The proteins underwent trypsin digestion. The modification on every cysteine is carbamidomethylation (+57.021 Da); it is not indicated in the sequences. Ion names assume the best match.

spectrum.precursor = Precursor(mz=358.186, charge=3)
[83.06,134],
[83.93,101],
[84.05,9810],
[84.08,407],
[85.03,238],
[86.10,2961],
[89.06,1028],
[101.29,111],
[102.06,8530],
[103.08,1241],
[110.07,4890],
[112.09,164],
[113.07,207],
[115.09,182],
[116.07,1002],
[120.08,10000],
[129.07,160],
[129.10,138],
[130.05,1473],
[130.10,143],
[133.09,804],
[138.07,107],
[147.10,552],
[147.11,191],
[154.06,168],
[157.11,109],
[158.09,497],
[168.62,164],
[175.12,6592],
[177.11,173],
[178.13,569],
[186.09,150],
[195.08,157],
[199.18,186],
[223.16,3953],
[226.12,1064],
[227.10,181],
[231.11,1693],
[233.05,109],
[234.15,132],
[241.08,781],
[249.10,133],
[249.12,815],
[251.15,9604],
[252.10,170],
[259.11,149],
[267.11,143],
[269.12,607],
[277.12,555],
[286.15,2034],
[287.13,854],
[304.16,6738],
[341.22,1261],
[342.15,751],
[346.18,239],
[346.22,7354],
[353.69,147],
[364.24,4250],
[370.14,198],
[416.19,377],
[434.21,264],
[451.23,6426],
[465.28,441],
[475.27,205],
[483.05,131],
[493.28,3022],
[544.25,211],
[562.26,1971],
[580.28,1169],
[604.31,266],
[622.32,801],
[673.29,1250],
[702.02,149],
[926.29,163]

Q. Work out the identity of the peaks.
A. 175.12 -> y1 +R | 304.16 -> y2 +E | 451.23 -> y3 +F | 226.12 -> y3++ | 580.28 -> y4 +E | 251.15 -> b2 +HL | 364.24 -> b3 +L | 493.28 -> b4 +E | 622.32 -> b5 +E | 157.11 -> y1-H2O | 158.09 -> y1-NH3 | 286.15 -> y2-H2O | 287.13 -> y2-NH3 | 434.21 -> y3-NH3 | 562.26 -> y4-H2O | 346.22 -> b3-H2O | 475.27 -> b4-H2O | 604.31 -> b5-H2O | 223.16 -> a2 | 465.28 -> a4 | 249.12 -> internal EF-CO | 259.11 -> internal EF-H2O | 277.12 -> internal EF | 84.05 -> imm E-H2O | 86.10 -> imm L/I | 102.06 -> imm E | 110.07 -> imm H | 112.09 -> imm R-NH3 | 120.08 -> imm F

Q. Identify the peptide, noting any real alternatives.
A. HLLEEFER
Est. probability: 99%

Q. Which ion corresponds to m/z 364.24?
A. m/z: 364.24 | Ion: b3 | Description: the first 3 residues (HLL), charge 1+